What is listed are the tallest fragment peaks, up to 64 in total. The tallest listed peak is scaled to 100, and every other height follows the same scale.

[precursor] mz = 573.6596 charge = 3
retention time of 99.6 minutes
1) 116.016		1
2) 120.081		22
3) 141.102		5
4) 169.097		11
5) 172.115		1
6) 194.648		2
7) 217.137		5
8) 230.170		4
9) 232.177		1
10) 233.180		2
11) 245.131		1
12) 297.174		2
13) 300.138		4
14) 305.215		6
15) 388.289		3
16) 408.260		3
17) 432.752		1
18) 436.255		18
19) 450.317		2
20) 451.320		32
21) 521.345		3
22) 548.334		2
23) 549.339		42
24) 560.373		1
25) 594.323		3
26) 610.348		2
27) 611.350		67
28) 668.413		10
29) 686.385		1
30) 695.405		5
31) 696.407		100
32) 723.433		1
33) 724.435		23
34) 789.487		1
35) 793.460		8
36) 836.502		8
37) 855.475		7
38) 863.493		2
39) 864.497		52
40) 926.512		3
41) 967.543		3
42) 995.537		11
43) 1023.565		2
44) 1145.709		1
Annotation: 451.320 (y1 +K(tmtpro)), 611.350 (y2 +C(cam)), 724.435 (y3 +L), 855.475 (y4 +M), 926.512 (y5 +A), 1023.565 (y6 +P), 436.255 (b1 +(tmtpro)-M), 549.339 (b2 +L), 696.407 (b3 +F), 793.460 (b4 +P), 864.497 (b5 +A), 995.537 (b6 +M), 594.323 (y2-NH3), 408.260 (a1), 521.345 (a2), 668.413 (a3), 836.502 (a5), 967.543 (a6), 141.102 (int(PA-CO)), 169.097 (int(PA)), 217.137 (int(ML-CO)), 245.131 (int(ML)), 300.138 (int(PAM)), 120.081 (immonium F), 305.215 (whole tag)
Top hit: (tmtpro)-MLFPAMLC(cam)K(tmtpro)
Confidence: near certain
Molecular formula: C66[13C]14H133N13[15N]4O17S3 | Calculated mass: 1717.9579 Da | Precursor error: -0.5 ppm | Intensity explained: 93% | Backbone bonds with an ion: 8 of 8 | Termini: one end was not made by the enzyme | Order not fixed by the main ion series: none

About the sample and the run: Organism of origin: Rattus norvegicus. Recorded for this sample: material: hippocampus; time: young adult (8 weeks old at start); tmt mix: ethanol gavage and water gavage rats; fraction: 6. Proteolysis: trypsin. Spectrometer: Q Exactive HF.